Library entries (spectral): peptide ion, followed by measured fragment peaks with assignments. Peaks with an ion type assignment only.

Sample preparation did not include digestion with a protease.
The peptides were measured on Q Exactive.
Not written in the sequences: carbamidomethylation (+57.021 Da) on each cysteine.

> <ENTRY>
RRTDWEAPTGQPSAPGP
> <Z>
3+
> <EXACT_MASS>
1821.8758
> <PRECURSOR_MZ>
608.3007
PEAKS
mz[155.082]=23 y2-H2O;
mz[173.092]=47 y2;
mz[270.145]=100 y3;
mz[341.182]=6 y4;
mz[384.187]=6 int(PTGQ);
mz[529.284]=16 b4;
mz[557.274]=6 b9++;
mz[585.787]=10 b10++;
mz[641.305]=5 b11-NH3++;
mz[649.816]=30 b11++;
mz[698.341]=9 b12++;
mz[732.853]=25 b13-H2O++;
mz[741.859]=43 b13++;
mz[768.373]=7 b14-H2O++;
mz[777.377]=46 b14++;
mz[854.412]=9 b16++;
mz[898.417]=13 b7-NH3;
mz[1281.594]=5 b11-NH3
$$$$
Estimated confidence: 99%